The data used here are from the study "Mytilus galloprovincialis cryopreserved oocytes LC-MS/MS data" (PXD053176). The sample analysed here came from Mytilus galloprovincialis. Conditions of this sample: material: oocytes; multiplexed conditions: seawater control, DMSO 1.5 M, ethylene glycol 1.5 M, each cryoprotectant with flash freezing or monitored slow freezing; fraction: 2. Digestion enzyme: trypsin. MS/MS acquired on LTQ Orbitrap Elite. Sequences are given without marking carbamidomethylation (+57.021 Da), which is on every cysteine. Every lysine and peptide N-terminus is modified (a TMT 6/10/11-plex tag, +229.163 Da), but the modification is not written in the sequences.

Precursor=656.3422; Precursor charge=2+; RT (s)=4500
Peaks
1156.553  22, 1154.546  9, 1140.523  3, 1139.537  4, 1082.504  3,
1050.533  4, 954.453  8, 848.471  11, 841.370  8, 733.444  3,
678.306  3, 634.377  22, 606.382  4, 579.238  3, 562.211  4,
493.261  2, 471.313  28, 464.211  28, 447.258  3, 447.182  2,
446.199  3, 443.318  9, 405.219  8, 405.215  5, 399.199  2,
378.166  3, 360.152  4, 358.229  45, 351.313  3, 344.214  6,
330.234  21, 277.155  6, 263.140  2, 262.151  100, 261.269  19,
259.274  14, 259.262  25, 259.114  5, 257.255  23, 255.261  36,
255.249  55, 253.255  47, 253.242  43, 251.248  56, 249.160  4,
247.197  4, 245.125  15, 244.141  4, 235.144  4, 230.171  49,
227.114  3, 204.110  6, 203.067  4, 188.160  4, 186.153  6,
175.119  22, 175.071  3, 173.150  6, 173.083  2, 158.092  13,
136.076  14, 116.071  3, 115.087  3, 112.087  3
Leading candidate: QIYVDSDSR (0.99)
Chemical formula: C53[13C]4H91N14[15N]O20; Monoisotopic mass: 1310.6669 Da; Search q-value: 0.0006; Species: Mytilus galloprovincialis; Order taken from the database: S6-D7
Annotated peaks: {"R-NH3 immonium": 112.09, "Y immonium": 136.08, "y_1-NH3": 158.09, "internal DS-CO": 175.07, "y_1": 175.12, "internal DS": 203.07, "tag ion": 230.17, "internal YV-CO": 235.14, "y_2-H2O": 244.14, "y_2-NH3": 245.13, "internal IY-CO": 249.16, "y_2": 262.15, "internal YV": 263.14, "internal IY": 277.16, "a_1": 330.23, "b_1": 358.23, "y_3-NH3": 360.15, "internal YVD": 378.17, "a_2": 443.32, "y_4-H2O": 446.20, "y_4-NH3": 447.18, "y_4": 464.21, "b_2": 471.31, "y_5-NH3": 562.21, "y_5": 579.24, "a_3": 606.38, "b_3": 634.38, "y_6": 678.31, "b_4": 733.44, "y_7": 841.37, "b_5": 848.47, "y_8": 954.45, "b_7": 1050.53}